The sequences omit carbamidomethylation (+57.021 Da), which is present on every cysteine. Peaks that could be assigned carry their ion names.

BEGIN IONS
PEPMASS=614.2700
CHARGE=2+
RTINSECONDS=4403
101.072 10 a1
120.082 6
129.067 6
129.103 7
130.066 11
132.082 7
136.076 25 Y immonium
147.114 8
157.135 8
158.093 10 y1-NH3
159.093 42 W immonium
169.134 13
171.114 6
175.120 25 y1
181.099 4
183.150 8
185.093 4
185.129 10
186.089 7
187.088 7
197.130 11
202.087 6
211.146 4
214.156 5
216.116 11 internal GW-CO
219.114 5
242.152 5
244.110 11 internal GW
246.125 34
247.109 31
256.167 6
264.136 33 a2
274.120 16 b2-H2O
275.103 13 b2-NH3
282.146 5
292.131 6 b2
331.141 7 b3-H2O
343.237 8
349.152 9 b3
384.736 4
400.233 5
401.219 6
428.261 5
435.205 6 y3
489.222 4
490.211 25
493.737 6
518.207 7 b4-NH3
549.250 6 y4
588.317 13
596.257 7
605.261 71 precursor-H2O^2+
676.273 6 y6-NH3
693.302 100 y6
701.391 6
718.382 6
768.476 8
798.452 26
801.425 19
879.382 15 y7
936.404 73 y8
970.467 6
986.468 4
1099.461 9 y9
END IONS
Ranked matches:
1. QYGWSGNMER, 99%
Calculated mass: 1226.5139 Da
Observed mass: 1226.525 Da
Order not fixed by the main ion series: S5-G6, M8-E9

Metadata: Organism of origin: Homo sapiens. Sample conditions: method: Q Exactive, LC-MS/MS. Fragmentation = HCD.